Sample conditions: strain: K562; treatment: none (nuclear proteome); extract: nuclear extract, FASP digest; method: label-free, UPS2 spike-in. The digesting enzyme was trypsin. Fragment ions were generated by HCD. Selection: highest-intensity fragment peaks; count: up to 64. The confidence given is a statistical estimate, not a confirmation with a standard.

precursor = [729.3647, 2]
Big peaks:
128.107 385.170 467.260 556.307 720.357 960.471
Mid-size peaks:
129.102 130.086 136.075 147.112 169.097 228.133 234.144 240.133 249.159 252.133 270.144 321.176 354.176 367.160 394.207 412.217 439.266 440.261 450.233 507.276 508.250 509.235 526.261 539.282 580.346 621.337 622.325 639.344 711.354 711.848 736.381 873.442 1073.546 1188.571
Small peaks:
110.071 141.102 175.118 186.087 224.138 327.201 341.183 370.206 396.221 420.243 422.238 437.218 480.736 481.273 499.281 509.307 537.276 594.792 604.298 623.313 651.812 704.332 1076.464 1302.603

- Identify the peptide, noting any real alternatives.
  [Acetyl]-INDISHTQSVSSK (0.99)

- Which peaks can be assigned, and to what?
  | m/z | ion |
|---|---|
| 110.071 | immonium H |
| 128.107 | a1+ |
| 129.102 | y1-H2O+ |
| 130.086 | y1-NH3+ |
| 147.112 | y1+ |
| 234.144 | y2+ |
| 252.133 | b2-H2O+ |
| 270.144 | b2+ |
| 321.176 | y3+ |
| 367.160 | b3-H2O+ |
| 385.170 | b3+ |
| 420.243 | y4+ |
| 437.218 | y8++ |
| 480.736 | y9++ |
| 507.276 | y5+ |
| 537.276 | y10++ |
| 594.792 | y11++ |
| 651.812 | y12++ |
| 704.332 | b6-H2O+ |
| 720.357 | precursor-H2O++ |
| 736.381 | y7+ |
| 873.442 | y8+ |
| 960.471 | y9+ |
| 1073.546 | y10+ |
| 1188.571 | y11+ |
| 1302.603 | y12+ |

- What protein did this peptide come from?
  Leptin (LEP, P41159), residues 42 to 54.

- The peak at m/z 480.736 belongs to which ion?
  m/z 480.736 is assigned as y9++, that is, the last 9 residues (SHTQSVSSK), charge 2+.

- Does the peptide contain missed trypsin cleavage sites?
  It has none.